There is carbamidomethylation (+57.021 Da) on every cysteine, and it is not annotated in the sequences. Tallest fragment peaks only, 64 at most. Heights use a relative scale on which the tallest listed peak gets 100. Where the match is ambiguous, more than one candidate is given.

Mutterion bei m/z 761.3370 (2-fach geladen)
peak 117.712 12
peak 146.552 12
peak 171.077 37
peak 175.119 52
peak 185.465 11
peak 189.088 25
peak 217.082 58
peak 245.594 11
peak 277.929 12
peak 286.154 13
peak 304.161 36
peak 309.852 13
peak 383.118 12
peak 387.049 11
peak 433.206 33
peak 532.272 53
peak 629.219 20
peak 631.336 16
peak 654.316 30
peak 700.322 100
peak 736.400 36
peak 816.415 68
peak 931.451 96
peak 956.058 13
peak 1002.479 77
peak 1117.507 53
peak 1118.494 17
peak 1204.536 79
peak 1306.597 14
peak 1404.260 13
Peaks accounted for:
175.119 y1+
304.161 y2+
433.206 y3+
532.272 y4+
631.336 y5+
816.415 y7+
931.451 y8+
1002.479 y9+
1117.507 y10+
1204.536 y11+
217.082 b2+
286.154 y2-H2O+
189.088 a2+
Peptide matches:
- TDTSDADGQVVEER [0.99]
Calculated monoisotopic mass: 1520.6591 Da | Precursor error: +0.3 ppm | Cleavages seen: 11 of 13 | From protein: tRNA pseudouridine synthase B (truB, A0AAW6NP24) | Taxon: Enterobacter cloacae | Neutral mass: 1520.659 Da

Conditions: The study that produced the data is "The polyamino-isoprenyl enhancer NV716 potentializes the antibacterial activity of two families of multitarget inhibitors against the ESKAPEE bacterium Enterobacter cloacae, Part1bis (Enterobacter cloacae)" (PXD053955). The sample derives from Enterobacter cloacae. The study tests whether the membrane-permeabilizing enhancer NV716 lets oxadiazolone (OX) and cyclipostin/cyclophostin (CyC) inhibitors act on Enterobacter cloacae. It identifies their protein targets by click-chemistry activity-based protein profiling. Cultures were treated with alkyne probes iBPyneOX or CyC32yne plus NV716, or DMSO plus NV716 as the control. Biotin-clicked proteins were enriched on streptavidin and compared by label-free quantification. The sample: strain: ATCC 23355; material: cell lysate; extract: streptavidin enrichment of click-labelled proteins. Enzymatic digestion was performed using trypsin. For these measurements the instrument was Q Exactive Plus. Fragment m/z values are singly charged equivalents where a charge could be assigned, and as recorded otherwise.